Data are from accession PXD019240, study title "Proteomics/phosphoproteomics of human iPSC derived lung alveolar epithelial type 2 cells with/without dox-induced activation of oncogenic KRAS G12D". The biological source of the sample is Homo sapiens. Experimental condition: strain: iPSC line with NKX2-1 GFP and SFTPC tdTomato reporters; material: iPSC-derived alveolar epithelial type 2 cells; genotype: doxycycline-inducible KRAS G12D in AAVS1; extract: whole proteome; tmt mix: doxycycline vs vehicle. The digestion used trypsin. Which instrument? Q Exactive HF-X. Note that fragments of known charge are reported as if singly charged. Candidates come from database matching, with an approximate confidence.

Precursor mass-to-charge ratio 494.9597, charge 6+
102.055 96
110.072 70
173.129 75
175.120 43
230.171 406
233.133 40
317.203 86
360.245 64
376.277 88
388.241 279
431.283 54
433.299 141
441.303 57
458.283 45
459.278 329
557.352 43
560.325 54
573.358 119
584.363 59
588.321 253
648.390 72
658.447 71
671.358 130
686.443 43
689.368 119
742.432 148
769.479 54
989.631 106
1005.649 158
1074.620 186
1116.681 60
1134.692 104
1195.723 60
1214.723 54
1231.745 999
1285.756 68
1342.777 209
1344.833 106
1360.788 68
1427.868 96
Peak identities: 376.277 (y1); 433.299 (y2); 648.390 (y4); 1005.649 (y5); 1134.692 (y6); 1231.745 (y7); 1344.833 (y8); 317.203 (b1); 388.241 (b2); 459.278 (b3); 588.321 (b4); 689.368 (b5); 1360.788 (b10); 1116.681 (y6-H2O); 1214.723 (y7-NH3); 1427.868 (y9-CH4SO); 671.358 (b5-H2O); 1285.756 (b9-H2O); 1342.777 (b10-H2O); 360.245 (a2); 431.283 (a3); 560.325 (a4); 573.358 (int. K(+229.16)SQ); 584.363 (int. PEK(+229.16)); 102.055 (imm E); 230.171 (whole tag)
Leading candidate: (+229.16)-SAAETVTK(+229.16)GGIM(+15.99)LPEK(+229.16)SQGK(+229.16)
Estimated probability: 0.99
Modifications: a TMT 6/10/11-plex tag on the N-terminus, a TMT 6/10/11-plex tag on K8, oxidation on M12, a TMT 6/10/11-plex tag on K16 and a TMT 6/10/11-plex tag on K20 | Formula: C118[13C]16H230N28[15N]4O39S | Intensity explained: 80% | Backbone bonds with an ion: 13 of 19 | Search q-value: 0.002 | From protein: 10 kDa heat shock protein, mitochondrial (HSPE1, P61604) | Precursor neutral mass: 2963.715 Da | Order not shown by the fragments: V6-G10, I11-M12, S17-Q18